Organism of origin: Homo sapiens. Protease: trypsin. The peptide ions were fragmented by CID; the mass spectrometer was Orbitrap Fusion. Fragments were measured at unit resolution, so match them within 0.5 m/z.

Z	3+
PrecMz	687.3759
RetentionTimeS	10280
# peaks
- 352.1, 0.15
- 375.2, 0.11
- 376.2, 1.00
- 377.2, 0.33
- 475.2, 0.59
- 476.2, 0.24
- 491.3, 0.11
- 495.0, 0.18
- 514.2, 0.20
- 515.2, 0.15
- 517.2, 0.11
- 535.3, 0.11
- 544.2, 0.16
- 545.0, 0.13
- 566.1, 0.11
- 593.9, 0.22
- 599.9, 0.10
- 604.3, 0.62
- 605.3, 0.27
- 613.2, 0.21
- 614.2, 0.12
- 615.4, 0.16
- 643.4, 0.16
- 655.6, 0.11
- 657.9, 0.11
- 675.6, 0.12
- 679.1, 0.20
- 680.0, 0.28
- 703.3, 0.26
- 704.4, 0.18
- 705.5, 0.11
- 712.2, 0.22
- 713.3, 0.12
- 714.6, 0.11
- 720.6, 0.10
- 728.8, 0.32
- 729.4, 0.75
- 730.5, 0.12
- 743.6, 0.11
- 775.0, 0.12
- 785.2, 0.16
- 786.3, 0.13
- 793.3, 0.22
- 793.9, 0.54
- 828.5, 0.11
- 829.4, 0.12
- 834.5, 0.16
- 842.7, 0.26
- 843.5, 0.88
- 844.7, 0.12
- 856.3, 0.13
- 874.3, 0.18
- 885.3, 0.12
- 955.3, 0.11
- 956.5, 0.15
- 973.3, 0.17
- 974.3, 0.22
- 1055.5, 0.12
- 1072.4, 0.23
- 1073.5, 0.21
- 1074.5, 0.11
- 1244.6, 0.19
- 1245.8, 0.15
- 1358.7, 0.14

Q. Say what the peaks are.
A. 376.2 = y1 +K(+229.16), 475.2 = y2 +V, 604.3 = y3 +E, 703.3 = y4 +V, 544.2 = y8(2+), 593.9 = y9(2+) +V, 643.4 = y10(2+) +V, 517.2 = b5, 874.3 = b8 +EEV, 973.3 = b9 +V, 1072.4 = b10 +V, 1244.6 = b12 +GD, 728.8 = b14(2+) +LV, 793.3 = b15(2+) +E, 377.2 = y1 M+1, 476.2 = y2 M+1, 605.3 = y3 M+1

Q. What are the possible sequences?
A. {"MSINAEEVVVGDLVEVK(+229.16)": "99%"}

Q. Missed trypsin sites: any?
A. Zero.

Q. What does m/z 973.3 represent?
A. The ion at m/z 973.3 is b9, corresponding to the first 9 residues (MSINAEEVV), charge 1+.